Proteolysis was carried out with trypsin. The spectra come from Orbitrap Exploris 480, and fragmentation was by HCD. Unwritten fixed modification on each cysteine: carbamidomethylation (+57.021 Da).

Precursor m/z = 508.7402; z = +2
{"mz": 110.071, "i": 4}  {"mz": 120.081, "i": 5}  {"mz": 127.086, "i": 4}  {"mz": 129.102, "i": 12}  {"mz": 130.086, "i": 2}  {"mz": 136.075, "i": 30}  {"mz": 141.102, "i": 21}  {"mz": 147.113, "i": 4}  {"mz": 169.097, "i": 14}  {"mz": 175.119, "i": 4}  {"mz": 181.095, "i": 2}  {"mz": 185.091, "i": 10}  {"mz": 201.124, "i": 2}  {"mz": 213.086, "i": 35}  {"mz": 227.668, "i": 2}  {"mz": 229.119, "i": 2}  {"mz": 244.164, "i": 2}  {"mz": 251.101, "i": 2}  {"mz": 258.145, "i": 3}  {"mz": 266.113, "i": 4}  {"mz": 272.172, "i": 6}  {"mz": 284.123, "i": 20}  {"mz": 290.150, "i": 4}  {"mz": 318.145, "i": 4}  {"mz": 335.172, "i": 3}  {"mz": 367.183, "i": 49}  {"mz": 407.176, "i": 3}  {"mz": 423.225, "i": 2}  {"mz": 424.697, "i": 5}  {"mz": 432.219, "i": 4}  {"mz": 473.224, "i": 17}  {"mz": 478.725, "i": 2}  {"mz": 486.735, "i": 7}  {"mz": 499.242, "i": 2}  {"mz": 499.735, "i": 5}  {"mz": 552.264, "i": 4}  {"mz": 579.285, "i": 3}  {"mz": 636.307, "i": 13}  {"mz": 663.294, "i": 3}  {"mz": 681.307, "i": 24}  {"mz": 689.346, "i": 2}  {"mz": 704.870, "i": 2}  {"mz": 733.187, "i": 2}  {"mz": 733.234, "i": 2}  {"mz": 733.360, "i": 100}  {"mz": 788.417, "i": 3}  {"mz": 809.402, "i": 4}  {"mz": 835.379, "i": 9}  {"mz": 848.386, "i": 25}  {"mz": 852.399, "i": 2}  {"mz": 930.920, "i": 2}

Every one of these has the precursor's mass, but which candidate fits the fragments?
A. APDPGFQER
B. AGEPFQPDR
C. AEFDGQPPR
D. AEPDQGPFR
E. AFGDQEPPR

Answer: A, APDPGFQER.

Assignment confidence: 0.99
Peak annotations: 120.081 is immonium F | 141.102 is a2 | 169.097 is b2 | 175.119 is y1 | 185.091 is int. PD-CO | 213.086 is int. PD | 266.113 is b3-H2O | 284.123 is b3 | 290.150 is y4 2+ | 367.183 is y6 2+ | 424.697 is y7 2+ | 432.219 is y3 | 473.224 is y8 2+ | 499.735 is p-H2O 2+ | 579.285 is y4 | 636.307 is y5 | 733.360 is y6 | 848.386 is y7